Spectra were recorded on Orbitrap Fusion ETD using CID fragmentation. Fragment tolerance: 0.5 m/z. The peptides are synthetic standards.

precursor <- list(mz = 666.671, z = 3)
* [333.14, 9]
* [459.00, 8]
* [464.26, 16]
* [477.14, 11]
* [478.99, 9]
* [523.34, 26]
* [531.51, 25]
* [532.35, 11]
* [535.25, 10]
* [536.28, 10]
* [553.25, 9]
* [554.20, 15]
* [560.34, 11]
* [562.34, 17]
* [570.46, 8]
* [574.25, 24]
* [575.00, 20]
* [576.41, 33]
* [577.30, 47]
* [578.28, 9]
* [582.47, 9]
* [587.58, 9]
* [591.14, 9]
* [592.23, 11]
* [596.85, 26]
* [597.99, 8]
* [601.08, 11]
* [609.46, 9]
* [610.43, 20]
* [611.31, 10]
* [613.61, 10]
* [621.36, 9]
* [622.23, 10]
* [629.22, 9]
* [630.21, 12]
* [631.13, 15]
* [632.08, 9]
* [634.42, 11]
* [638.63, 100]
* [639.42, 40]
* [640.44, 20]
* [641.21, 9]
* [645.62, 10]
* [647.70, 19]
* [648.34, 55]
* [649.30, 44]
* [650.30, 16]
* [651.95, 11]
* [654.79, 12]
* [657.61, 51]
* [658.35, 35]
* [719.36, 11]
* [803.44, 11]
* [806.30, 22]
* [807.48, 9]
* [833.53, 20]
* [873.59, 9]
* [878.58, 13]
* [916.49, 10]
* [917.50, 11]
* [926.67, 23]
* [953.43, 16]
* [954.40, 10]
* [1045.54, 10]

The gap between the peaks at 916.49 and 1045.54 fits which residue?
The gap equals 129.05 and corresponds to glutamate (E), which has a residue mass of 129.04.

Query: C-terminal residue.
Lysine, i.e. K.

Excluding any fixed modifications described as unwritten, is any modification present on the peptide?
No, none.

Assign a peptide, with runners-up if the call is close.
LTFRDVAIEFSQEEWK - very strong, 99%

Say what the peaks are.
333.14	y2
459.00	b8^2
523.34	b9^2
591.14	y4
596.85	b10^2
719.36	y5
803.44	b7
806.30	y6
807.48	y6 M+1
833.53	b14^2
916.49	b8
926.67	b15^2
953.43	y7
954.40	y7 M+1
1045.54	b9

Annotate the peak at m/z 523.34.
The signal at m/z 523.34 corresponds to b9^2, namely the first 9 residues (LTFRDVAIE), charge 2+.